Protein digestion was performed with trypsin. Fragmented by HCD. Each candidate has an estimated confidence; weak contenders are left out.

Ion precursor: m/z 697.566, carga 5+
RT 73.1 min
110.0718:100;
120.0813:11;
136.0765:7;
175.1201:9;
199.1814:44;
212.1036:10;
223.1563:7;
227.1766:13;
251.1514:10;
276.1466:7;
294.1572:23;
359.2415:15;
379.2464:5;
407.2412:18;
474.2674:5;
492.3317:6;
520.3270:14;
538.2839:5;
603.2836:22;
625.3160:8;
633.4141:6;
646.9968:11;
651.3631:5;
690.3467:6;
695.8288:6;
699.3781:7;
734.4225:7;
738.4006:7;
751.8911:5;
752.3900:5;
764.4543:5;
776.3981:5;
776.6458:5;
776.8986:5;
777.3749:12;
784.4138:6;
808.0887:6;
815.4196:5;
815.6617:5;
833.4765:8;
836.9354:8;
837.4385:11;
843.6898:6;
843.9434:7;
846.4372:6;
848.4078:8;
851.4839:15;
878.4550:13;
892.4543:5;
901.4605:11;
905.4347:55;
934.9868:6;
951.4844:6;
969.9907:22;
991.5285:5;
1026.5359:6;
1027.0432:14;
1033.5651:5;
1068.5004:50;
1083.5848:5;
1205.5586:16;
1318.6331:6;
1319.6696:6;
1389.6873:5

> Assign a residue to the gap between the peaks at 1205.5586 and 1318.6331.
The distance between the peaks is 113.0745, which fits the residue mass of leucine or isoleucine (L/I), 113.0841.

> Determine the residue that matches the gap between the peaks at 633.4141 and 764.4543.
With a residue mass of 131.0405, methionine (M) matches the gap of 131.0402.

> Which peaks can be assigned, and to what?
m/z 175.1201: y1
m/z 359.2415: y3
m/z 474.2674: y4
m/z 690.3467: y6
m/z 777.3749: y7
m/z 848.4078: y8
m/z 905.4347: y9
m/z 1068.5004: y10
m/z 1205.5586: y11
m/z 603.2836: y11++
m/z 1318.6331: y12
m/z 1389.6873: y13
m/z 751.8911: y14++
m/z 836.9354: y16++
m/z 901.4605: y17++
m/z 969.9907: y18++
m/z 646.9968: y18+++
m/z 1026.5359: y19++
m/z 784.4138: y22+++
m/z 808.0887: y23+++
m/z 878.4550: y25+++
m/z 227.1766: b2
m/z 520.3270: b5
m/z 633.4141: b6
m/z 764.4543: b7
m/z 851.4839: b8
m/z 1319.6696: b13
m/z 991.5285: b19++
m/z 1083.5848: b21++
m/z 892.4543: y17-H2O++
m/z 833.4765: b8-H2O
m/z 199.1814: a2
m/z 492.3317: a5
m/z 212.1036: int(PN)
m/z 223.1563: int(HI-CO)
m/z 251.1514: int(HI)
m/z 294.1572: int(GVH)
m/z 407.2412: int(LGVH)
m/z 110.0718: imm H
m/z 136.0765: imm Y
m/z 752.3900: y14++ 13C
m/z 837.4385: y16++ 13C
m/z 1027.0432: y19++ 13C

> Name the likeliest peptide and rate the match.
1. ILGVHIMSPNAGELIHEAVLALHYGASSEDIAR 99%

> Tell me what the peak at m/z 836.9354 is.
At m/z 836.9354: y16++, corresponding to the last 16 residues (AVLALHYGASSEDIAR), charge 2+.